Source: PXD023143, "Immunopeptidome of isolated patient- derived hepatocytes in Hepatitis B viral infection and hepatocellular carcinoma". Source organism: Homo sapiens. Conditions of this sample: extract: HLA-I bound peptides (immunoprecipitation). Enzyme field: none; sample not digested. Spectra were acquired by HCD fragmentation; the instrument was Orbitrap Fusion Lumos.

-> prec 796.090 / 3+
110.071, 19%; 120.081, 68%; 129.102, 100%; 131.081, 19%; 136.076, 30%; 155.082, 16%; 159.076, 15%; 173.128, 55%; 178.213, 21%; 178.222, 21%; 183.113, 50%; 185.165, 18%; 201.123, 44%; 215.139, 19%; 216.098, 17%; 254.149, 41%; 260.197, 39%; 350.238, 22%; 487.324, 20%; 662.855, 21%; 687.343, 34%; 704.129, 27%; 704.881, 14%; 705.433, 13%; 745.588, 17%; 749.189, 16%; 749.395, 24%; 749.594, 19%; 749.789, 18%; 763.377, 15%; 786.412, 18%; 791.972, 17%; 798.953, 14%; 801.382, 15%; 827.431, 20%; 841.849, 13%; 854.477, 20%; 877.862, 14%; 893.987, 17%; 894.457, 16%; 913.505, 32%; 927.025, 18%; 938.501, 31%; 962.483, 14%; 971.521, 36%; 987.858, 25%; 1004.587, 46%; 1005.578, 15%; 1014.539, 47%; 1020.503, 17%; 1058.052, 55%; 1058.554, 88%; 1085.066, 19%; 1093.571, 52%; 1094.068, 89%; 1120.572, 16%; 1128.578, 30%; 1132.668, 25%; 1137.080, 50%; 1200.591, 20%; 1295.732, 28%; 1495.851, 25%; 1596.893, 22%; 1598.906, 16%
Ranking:
* LSASSDTQTSLYKGLEAFGGLKL (99%)
Mods: none
Elemental formula: C106H172N26O36
Calculated monoisotopic mass: 2385.2428 Da
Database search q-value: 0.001
Neutral mass: 2385.248 Da
Order not shown by the fragments: S5-D6, T7-Q8, S10-L11, G14-E16, A17-F18, G19-L21, K22-L23
Peak annotations: 1094.068 y21^2+i, 1058.554 y20^2+i, 120.081 imm F, 1058.052 y20^2, 173.128 a2, 1093.571 y21^2, 183.113 b2-18, 1137.080 y22^2, 1014.539 y19^2, 1004.587 y10, 201.123 b2, 254.149 b3-18, 260.197 y2, 913.505 y17^2, 136.076 imm Y, 1128.578 y22-17^2, 1295.732 y12, 1495.851 y14, 1132.668 y11, 1596.893 y15, 487.324 y5, 854.477 y16-17^2, 131.081 int SA-28, 1085.066 y21-17^2, 159.076 int SA, 798.953 y15^2, 705.433 y7